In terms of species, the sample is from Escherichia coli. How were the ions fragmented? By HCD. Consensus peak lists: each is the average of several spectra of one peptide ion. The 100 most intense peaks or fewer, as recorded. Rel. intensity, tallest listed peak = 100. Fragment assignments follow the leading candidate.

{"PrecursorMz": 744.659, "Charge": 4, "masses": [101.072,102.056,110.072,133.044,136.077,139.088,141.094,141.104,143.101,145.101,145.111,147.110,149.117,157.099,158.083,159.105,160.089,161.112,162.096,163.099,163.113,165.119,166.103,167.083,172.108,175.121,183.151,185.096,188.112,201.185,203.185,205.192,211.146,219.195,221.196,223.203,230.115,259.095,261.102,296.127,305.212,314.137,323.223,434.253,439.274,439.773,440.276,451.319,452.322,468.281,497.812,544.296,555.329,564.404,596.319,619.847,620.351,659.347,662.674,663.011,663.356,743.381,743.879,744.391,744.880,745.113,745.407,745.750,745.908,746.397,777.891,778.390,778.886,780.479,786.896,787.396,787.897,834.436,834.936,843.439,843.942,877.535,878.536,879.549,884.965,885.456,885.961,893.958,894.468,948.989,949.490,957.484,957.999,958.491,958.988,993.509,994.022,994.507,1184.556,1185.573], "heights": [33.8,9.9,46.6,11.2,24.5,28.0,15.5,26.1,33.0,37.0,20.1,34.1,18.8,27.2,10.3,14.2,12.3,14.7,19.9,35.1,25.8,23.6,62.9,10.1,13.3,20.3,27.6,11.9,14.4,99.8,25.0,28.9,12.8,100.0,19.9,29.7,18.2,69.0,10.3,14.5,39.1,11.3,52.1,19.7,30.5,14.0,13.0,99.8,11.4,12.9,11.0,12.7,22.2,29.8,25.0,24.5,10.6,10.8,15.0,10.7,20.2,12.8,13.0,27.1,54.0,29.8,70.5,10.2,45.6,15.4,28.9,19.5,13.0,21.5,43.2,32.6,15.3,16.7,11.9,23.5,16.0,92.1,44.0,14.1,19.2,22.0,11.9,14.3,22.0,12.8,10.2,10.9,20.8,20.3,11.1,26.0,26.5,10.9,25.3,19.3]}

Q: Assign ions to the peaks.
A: y1 at 451.319, y2 at 564.404, y4 at 780.479, y5 at 877.535, y5++ at 439.274, b1 at 434.253, b3++ at 497.812, b4++ at 555.329, b5++ at 619.847, b6++ at 663.356, b8++ at 786.896, b9++ at 843.439, b10++ at 893.958, b11++ at 957.999, b12++ at 993.509, b8-H2O++ at 777.891, b9-H2O++ at 834.436, b10-H2O++ at 884.965, b10-NH3++ at 885.456, b11-H2O++ at 948.989, internal PSE-H2O at 296.127, internal PSE at 314.137, Imm-Q at 101.072, Imm-E at 102.056, Imm-C(cam) at 133.044, tag ion at 305.212, y5++ isotope at 439.773, y5++ 2nd isotope at 440.276, y1 isotope at 452.322, b5++ isotope at 620.351, b8-H2O++ isotope at 778.390, b8-H2O++ 2nd isotope at 778.886, b8++ isotope at 787.396, b8++ 2nd isotope at 787.897, b9-H2O++ isotope at 834.936, b9++ isotope at 843.942, y5 isotope at 878.536, y5 2nd isotope at 879.549, b10-NH3++ isotope at 885.961, b10++ isotope at 894.468, b11-H2O++ isotope at 949.490, b11++ isotope at 958.491, b11++ 2nd isotope at 958.988, b12++ isotope at 994.022, b12++ 2nd isotope at 994.507

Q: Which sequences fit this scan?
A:
#1 [+304.2054]-EK[+304.2054]QDESC[+57.0215]SLTQALPSELK[+304.2054] (0.99)

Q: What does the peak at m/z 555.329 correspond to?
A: That's b4++ at m/z 555.329, in other words the first 4 residues (EKQD), charge 2+.

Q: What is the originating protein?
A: Phytase AppA (appA, P07102), residues 204 to 221.

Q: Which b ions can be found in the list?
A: b1, b3, b4, b5, b6, b8, b9, b10, b11 and b12.

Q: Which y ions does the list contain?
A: y1, y2, y4 and y5.